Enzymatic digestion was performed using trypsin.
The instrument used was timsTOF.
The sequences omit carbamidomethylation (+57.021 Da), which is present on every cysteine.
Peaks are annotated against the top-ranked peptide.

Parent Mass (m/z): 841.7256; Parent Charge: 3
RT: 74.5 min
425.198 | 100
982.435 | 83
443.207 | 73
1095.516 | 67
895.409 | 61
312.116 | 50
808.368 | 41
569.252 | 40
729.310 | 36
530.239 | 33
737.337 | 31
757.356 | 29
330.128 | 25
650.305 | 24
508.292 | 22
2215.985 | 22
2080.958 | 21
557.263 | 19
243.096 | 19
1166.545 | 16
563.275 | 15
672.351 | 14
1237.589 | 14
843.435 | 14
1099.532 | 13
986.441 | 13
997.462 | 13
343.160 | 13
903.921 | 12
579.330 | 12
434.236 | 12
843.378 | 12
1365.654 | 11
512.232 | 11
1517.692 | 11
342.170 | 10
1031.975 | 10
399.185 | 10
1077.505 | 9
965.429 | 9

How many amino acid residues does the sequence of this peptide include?
Peptide length = 28 residues.

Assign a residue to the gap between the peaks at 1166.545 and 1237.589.
The separation is 71.044, consistent with alanine (A) at residue mass 71.037.

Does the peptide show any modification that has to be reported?
Yes. To report: acetylation on the N-terminus.

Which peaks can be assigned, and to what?
- 434.236: y4
- 563.275: y5 +E
- 650.305: y6 +S
- 737.337: y7 +S
- 808.368: y8 +A
- 895.409: y9 +S
- 982.435: y10 +S
- 1095.516: y11 +L
- 1166.545: y12 +A
- 1237.589: y13 +A
- 1365.654: y15 +GA
- 997.462: y23 2+
- 2080.958: y24 +S
- 243.096: b2 +[+42.0106]-AE
- 330.128: b3 +S
- 443.207: b4 +L
- 530.239: b5 +S
- 757.356: b8 +GLG
- 965.429: y10-NH3
- 1077.505: y11-H2O
- 903.921: y21-NH3 2+
- 1031.975: y24-H2O 2+
- 312.116: b3-H2O
- 425.198: b4-H2O
- 512.232: b5-H2O
- 569.252: b6-H2O
- 343.160: int(GLGD)

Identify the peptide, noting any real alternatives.
[+42.0106]-AESLSGLGDSGAAGAAALSSASSETGTR 99%

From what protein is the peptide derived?
Scaffold attachment factor B (SAFB, A0AAF6DM79), residues 60 to 87; it is shared, with other genes numbering 1.

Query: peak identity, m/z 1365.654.
m/z 1365.654 is due to y15, that is, the last 15 residues (GAAALSSASSETGTR), charge 1+.

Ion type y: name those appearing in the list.
y4, y5, y6, y7, y8, y9, y10, y11, y12, y13, y15, y23 and y24.

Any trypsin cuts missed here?
No.